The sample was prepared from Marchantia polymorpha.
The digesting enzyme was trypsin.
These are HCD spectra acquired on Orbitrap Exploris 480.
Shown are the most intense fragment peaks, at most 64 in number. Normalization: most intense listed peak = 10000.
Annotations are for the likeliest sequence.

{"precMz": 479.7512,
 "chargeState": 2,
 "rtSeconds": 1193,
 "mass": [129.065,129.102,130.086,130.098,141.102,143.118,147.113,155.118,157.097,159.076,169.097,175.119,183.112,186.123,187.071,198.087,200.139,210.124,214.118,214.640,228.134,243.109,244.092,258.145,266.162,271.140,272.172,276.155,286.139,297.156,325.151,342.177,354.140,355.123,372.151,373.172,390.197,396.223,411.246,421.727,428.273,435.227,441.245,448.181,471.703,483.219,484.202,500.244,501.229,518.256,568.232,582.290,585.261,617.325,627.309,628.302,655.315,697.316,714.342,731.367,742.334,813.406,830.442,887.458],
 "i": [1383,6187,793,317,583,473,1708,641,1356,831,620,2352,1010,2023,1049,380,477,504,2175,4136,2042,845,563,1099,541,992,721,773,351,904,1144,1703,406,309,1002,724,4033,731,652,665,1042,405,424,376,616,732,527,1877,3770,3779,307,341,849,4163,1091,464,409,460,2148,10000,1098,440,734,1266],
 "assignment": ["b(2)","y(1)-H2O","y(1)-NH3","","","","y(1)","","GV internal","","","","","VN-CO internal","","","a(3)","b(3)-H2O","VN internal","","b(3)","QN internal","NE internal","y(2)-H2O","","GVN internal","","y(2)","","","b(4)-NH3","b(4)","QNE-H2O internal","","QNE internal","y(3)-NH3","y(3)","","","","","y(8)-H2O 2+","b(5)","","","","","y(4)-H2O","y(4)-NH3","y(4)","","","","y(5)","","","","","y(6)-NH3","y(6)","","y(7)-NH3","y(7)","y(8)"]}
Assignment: AGVNVQNEK - secure
Modified residues: none | Chemical formula: C39H67N13O15 | Precursor mass error: -0.1 ppm | Share of listed intensity explained: 70% | Source protein: Rubisco LSMT substrate-binding domain-containing protein (AXG93_4876s1110, A0A176WC59) | Location: 85-93 | Residues the ladder does not order: none